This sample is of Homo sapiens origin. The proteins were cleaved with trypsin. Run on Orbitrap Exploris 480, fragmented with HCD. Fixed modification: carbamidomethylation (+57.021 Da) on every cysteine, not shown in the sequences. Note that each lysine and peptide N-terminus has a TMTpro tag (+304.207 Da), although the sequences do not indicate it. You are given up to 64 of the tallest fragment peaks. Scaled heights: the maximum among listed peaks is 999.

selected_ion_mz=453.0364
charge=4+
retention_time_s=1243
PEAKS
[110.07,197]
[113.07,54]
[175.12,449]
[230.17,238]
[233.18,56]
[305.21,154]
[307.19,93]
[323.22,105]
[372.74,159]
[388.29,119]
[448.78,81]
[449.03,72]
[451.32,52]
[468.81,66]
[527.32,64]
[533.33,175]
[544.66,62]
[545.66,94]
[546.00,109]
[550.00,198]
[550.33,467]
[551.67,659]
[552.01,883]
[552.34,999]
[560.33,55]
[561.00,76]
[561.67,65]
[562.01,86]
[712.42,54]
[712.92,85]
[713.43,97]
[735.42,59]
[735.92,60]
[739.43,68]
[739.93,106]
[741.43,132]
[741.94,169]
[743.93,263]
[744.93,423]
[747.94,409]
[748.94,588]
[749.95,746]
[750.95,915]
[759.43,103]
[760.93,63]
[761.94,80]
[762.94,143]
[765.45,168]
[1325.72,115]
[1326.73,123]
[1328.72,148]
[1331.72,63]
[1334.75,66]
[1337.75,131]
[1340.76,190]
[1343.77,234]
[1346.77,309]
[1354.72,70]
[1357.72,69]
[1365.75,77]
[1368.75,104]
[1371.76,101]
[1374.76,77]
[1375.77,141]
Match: KAQEHKR (90%)
Molecular formula: C61[13C]21H140N18[15N]6O20 | Calculated monoisotopic mass: 1808.1202 Da | Mass error: -2.1 ppm | Share of listed intensity explained: 11% | Bond coverage: 3 of 6 | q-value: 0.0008 | Protein's organism: Homo sapiens | Observed mass: 1808.116 Da | Order not fixed by the main ion series: K1-Q3, H5-K6
Fragment annotation: 175.12 (y1), 110.07 (imm H), 533.33 (b4^2+), 372.74 (y3^2+), 305.21 (whole tag), 448.78 (prec-NH3^4+), 449.03 (prec-NH3^4+ iso1), 468.81 (b3^2+)